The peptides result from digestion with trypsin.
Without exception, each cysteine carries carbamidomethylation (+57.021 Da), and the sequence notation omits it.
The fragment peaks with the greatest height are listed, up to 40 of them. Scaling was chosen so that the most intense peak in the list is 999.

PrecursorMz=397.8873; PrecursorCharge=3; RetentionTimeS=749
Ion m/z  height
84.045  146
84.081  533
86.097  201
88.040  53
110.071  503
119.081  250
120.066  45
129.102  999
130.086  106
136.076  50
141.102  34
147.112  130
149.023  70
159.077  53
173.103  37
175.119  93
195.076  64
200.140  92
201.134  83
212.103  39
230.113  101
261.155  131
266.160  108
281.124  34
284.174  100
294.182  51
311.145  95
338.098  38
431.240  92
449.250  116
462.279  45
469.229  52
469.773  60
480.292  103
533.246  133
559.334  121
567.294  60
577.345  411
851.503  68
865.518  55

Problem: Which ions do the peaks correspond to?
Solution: 147.11 (y1 +K) | 284.17 (y2 +H) | 480.29 (y4 +PV) | 577.35 (y5 +P) | 230.11 (b2 +TQ) | 129.10 (y1-H2O) | 130.09 (y1-NH3) | 266.16 (y2-H2O) | 462.28 (y4-H2O) | 212.10 (b2-H2O) | 294.18 (int(PPV)) | 431.24 (int(PPVH)) | 84.05 (Q-NH3 immonium) | 84.08 (K-NH3 immonium) | 88.04 (D immonium) | 110.07 (H immonium)

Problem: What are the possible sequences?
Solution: TQADAKPPVHK
ID confidence: very strong, 99%

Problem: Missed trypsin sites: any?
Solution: None present.

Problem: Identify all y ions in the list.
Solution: y1, y2, y4 and y5.